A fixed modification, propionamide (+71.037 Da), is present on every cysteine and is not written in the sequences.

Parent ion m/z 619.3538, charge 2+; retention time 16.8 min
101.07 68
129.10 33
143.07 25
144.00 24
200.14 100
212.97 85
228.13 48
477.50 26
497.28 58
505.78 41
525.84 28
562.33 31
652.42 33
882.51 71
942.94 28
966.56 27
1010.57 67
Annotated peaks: y(5) at 652.42 | y(7) at 882.51 | y(8) at 1010.57 | y(8)(2+) at 505.78 | y(9)(2+) at 562.33 | b(2) at 228.13 | y(1)-H2O at 129.10 | y(8)-NH3(2+) at 497.28 | a(2) at 200.14 | imm(Q) at 101.07
Leading candidate: NLQTEVIHRK (prob. 0.90)
Mods: none; Theoretical neutral mass: 1236.6939 Da; Precursor error: -0.7 ppm; Bonds covered: 4 of 9; Organism: Bos taurus; Measured neutral mass: 1236.693 Da; Stretches of unproven order: T4-E5, V6-K10

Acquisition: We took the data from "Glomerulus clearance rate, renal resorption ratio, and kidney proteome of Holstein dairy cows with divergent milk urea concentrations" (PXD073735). Taxonomy: Bos taurus. enzyme=trypsin. The spectra were recorded on Q Exactive HF.